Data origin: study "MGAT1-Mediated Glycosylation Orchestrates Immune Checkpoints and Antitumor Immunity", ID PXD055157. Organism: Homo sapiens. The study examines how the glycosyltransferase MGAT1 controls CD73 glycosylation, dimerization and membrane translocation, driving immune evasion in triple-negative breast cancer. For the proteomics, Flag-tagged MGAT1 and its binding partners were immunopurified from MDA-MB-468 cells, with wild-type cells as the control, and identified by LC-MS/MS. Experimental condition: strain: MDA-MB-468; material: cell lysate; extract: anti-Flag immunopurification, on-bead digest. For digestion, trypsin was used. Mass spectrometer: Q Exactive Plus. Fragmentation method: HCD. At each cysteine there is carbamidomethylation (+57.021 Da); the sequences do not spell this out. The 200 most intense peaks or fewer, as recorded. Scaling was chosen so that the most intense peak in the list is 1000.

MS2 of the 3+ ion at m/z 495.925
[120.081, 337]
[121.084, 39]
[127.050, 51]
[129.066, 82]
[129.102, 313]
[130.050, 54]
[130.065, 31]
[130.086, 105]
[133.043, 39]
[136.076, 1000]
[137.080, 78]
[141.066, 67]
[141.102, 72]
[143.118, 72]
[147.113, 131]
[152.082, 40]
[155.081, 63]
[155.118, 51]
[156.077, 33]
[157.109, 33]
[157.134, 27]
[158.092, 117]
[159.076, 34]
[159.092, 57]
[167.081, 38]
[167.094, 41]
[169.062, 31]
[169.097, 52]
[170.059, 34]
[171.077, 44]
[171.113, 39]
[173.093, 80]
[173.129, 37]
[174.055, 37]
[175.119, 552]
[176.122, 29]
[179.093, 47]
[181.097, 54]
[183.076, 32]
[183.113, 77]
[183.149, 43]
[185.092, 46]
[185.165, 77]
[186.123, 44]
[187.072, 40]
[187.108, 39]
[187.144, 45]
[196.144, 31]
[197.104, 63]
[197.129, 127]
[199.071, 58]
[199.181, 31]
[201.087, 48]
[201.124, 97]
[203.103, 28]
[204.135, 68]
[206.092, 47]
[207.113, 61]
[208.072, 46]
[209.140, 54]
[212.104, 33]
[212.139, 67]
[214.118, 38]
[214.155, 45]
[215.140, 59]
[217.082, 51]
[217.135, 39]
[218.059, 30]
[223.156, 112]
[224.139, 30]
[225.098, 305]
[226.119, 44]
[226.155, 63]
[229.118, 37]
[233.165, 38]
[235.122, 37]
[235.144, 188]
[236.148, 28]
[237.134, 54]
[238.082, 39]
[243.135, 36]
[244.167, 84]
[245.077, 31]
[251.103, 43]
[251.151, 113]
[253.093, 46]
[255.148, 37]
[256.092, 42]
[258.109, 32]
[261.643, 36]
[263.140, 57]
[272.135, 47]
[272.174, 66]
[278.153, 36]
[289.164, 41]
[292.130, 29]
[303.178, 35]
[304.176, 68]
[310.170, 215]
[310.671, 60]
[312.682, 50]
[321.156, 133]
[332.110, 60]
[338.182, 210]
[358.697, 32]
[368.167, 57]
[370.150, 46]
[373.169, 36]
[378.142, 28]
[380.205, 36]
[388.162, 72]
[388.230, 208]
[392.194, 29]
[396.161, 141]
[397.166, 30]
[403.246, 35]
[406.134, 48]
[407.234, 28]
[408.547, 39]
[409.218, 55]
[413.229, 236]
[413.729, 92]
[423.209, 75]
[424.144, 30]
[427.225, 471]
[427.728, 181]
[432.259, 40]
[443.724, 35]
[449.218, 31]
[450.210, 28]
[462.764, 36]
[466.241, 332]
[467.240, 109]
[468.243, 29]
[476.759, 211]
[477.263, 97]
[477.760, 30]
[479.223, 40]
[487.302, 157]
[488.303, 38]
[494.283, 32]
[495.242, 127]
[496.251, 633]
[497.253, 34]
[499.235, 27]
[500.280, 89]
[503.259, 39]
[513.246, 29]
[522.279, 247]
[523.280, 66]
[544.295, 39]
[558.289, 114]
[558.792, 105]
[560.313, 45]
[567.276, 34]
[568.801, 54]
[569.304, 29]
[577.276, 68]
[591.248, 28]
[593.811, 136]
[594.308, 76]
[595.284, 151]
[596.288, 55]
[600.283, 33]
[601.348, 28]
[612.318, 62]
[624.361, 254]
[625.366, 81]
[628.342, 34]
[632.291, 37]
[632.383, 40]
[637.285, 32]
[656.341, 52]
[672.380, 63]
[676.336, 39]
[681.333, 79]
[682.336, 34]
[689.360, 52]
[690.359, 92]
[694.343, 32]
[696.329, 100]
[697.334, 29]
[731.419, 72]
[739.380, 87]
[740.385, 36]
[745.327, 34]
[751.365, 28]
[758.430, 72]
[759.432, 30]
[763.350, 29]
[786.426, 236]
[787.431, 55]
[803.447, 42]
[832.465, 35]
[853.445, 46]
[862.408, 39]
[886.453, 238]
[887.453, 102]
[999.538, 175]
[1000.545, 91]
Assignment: VYSHLFDHVVNR
Reliability: secure
Theoretical neutral mass: 1484.7524 Da | Intensity explained: 29% | Protein match: Unconventional myosin-VI (MYO6, Q9UM54) | Residues: 427-438 | Specificity: one end was not made by the enzyme | Order taken from the database: V1-Y2
Ions assigned: 175.12: y1, 289.16: y2, 388.23: y3, 487.30: y4, 624.36: y5, 312.68: y5^2, 739.38: y6, 886.45: y7, 443.72: y7^2, 999.54: y8, 500.28: y8^2, 568.80: y9^2, 612.32: y10^2, 408.55: y10^3, 263.14: b2, 862.41: b7, 157.11: y1-H2O, 158.09: y1-NH3, 272.14: y2-NH3, 235.14: a2, 338.18: internal SHL, 370.15: internal YSH-H2O, 388.16: internal YSH, 513.25: internal HLFD, 120.08: immonium F, 136.08: immonium Y, 121.08: immonium F 13C, 137.08: immonium Y 13C, 176.12: y1 13C, 236.15: a2 13C, 488.30: y4 13C, 569.30: y9^2 13C, 625.37: y5 13C, 740.39: y6 13C, 887.45: y7 13C, 1000.55: y8 13C